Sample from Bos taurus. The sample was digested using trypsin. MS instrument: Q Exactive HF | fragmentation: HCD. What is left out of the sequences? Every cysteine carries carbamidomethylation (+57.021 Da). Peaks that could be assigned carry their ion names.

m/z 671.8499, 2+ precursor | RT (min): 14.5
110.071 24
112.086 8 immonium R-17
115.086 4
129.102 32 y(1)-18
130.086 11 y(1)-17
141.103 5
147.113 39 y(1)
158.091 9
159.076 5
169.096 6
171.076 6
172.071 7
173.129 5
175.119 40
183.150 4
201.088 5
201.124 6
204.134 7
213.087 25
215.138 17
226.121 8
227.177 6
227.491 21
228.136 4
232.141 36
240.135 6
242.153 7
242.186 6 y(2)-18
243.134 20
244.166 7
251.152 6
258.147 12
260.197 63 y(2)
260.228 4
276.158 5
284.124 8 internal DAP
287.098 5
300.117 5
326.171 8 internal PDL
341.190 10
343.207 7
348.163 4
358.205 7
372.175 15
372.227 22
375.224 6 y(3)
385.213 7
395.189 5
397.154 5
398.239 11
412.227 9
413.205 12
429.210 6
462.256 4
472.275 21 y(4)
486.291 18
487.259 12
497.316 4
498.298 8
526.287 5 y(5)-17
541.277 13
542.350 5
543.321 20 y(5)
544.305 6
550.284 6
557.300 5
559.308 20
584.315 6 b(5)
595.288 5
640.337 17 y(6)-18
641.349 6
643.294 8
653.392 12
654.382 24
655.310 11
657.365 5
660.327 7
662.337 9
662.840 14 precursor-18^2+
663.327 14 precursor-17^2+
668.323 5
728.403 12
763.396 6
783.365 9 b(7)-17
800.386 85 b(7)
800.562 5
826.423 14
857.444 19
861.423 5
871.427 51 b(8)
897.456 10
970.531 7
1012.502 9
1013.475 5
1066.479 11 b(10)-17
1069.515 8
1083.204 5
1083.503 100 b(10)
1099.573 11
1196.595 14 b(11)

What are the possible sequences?
RLQGETDAPDLK - near certain, 99%

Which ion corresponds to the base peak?
m/z 1083.503 is assigned as b(10), that is, the first 10 residues (RLQGETDAPD), charge 1+.

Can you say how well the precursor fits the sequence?
The calculated value is m/z 671.8517, and the resulting error is -2.7 ppm.